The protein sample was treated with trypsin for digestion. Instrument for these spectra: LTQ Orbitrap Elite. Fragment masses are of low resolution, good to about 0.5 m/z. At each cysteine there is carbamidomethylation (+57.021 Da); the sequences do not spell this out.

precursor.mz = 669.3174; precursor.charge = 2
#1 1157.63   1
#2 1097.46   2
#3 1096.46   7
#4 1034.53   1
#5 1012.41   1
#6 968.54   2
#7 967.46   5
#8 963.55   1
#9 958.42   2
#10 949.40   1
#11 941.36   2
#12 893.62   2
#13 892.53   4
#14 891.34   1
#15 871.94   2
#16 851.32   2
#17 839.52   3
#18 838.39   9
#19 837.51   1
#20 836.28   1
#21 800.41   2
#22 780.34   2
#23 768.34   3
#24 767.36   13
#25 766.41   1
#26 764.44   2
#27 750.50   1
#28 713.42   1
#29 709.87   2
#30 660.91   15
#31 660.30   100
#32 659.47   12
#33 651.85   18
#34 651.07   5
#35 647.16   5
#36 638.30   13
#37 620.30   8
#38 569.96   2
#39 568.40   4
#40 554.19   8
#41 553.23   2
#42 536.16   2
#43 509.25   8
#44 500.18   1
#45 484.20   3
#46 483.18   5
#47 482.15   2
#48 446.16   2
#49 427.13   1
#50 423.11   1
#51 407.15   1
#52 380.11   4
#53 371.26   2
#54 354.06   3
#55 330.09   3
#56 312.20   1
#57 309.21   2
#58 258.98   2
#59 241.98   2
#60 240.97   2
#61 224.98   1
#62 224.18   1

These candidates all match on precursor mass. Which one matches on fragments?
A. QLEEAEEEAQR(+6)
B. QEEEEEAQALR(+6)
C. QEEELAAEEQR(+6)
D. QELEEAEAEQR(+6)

A, sequence QLEEAEEEAQR(+6). Matched b and y ion counts: 14 for A, 1 for B, 3 for C and 9 for D.

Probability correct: 99%
Labelled peaks: precursor-H2O 2+ (660.30), y6 (767.36), y5 (638.30), y7 (838.39), y5-H2O (620.30), y4 (509.25), b5-NH3 (554.19), y9 (1096.46), y8 (967.46), b4-NH3 (483.18), y3 (380.11), y6 13C (768.34), y7 13C (839.52), b3-NH3 (354.06), y2 (309.21), b4-H2O (482.15), y9 13C (1097.46), y8 13C (968.54)